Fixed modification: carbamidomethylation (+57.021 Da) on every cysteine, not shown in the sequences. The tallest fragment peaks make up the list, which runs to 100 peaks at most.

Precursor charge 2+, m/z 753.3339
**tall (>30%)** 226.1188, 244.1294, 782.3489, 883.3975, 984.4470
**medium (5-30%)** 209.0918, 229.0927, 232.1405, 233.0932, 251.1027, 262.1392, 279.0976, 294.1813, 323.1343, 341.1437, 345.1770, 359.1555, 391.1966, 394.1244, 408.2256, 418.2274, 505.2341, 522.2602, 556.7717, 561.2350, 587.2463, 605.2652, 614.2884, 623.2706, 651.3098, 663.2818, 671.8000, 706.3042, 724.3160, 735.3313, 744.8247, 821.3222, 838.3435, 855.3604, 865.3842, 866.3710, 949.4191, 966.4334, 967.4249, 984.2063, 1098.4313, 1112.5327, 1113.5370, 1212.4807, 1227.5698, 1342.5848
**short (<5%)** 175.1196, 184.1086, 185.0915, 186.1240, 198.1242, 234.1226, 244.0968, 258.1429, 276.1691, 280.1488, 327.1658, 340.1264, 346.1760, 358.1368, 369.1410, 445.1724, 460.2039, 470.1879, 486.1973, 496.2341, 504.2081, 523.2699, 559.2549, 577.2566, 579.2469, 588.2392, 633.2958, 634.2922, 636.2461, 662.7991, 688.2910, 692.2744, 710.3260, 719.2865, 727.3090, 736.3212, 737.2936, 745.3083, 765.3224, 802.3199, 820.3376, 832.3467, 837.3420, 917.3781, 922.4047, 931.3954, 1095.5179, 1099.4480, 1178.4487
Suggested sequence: YDDKTTMENNFK (prob. 0.99)
Modifications: none
Elemental formula: C64H96N16O24S
Precursor error: +1.9 ppm
Matched intensity: 69%
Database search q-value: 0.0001
Precursor neutral mass: 1504.653 Da
Order taken from the database: F11-K12
Assignments: 229.0927: internal NN; 233.0932: internal TM; 244.1294: internal DK; 251.1027: a2; 276.1691: y2-H2O; 279.0976: b2; 294.1813: y2; 327.1658: internal DKT-H2O; 340.1264: internal ENN-H2O; 345.1770: internal DKT; 358.1368: internal ENN; 359.1555: internal DDK; 391.1966: y3-NH3; 394.1244: b3; 408.2256: y3; 460.2039: internal DDKT; 504.2081: b4-H2O; 505.2341: y4-NH3; 522.2602: y4; 556.7717: y9++; 614.2884: y10++; 623.2706: b5; 633.2958: y5-H2O; 651.3098: y5; 662.7991: y11-H2O++; 663.2818: y11-NH3++; 671.8000: y11++; 706.3042: b6-H2O; 724.3160: b6; 744.8247: parent-NH3++; 765.3224: y6-NH3; 782.3489: y6; 837.3420: b7-H2O; 855.3604: b7; 865.3842: y7-H2O; 866.3710: y7-NH3; 883.3975: y7; 966.4334: y8-H2O; 967.4249: y8-NH3; 984.4470: y8; 1095.5179: y9-NH3; 1098.4313: b9; 1112.5327: y9; 1113.5370: y9 isotope; 1212.4807: b10; 1227.5698: y10; 1342.5848: y11

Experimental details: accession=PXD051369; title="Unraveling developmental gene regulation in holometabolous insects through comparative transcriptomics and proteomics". The sample was sourced from Bombyx mori. Sample conditions: material: whole animal; time: egg, freshly laid (white); stage: egg. Protease: trypsin. Acquired on Orbitrap Exploris 480 with HCD.